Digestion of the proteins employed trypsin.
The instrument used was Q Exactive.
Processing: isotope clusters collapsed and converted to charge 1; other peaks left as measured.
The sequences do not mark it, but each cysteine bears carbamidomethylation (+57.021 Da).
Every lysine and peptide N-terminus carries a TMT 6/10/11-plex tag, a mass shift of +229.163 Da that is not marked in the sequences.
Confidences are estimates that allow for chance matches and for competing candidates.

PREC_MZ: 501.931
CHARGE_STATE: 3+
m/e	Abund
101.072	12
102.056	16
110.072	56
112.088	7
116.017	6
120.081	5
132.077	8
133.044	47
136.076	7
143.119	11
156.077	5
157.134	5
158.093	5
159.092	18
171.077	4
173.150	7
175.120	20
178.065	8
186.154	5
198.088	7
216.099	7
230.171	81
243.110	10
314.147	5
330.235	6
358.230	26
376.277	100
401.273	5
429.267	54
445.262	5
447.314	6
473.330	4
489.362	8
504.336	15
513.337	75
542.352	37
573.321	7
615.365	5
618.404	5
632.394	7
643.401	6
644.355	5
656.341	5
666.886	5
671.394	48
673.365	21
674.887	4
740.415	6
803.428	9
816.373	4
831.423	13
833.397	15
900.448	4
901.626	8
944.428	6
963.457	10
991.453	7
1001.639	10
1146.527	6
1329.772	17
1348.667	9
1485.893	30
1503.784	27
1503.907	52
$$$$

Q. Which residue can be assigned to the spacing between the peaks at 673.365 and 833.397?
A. A gap of 160.032 fits cysteine (C) with carbamidomethylation, residue mass 160.031.

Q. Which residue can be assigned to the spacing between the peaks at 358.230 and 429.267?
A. The difference is 71.037, which corresponds to alanine (A), residue mass 71.037.

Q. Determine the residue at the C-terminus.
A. That is lysine (K).

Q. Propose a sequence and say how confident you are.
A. QALECCHK
Chance of being right: 99%
Lower-ranked matches: -

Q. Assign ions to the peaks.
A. 376.277 = y1+ +K, 513.337 = y2+ +H, 673.365 = y3+ +C, 833.397 = y4+ +C, 358.230 = b1+ +Q, 429.267 = b2+ +A, 542.352 = b3+ +L, 671.394 = b4+ +E, 831.423 = b5+ +C, 991.453 = b6+ +C, 656.341 = y3-NH3+, 816.373 = y4-NH3+, 944.428 = y5-H2O+, 330.235 = a1+, 401.273 = a2+, 643.401 = a4+, 803.428 = a5+, 963.457 = a6+, 1503.784 = p+, 101.072 = immonium Q, 102.056 = immonium E, 110.072 = immonium H, 133.044 = immonium C(cam), 230.171 = tag ion

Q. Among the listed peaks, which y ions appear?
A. y1, y2, y3 and y4.

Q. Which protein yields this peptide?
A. S-(hydroxymethyl)glutathione dehydrogenase (adhC, Q0K1Y8), residues 271 to 278.

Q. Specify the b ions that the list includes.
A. b1, b2, b3, b4, b5 and b6.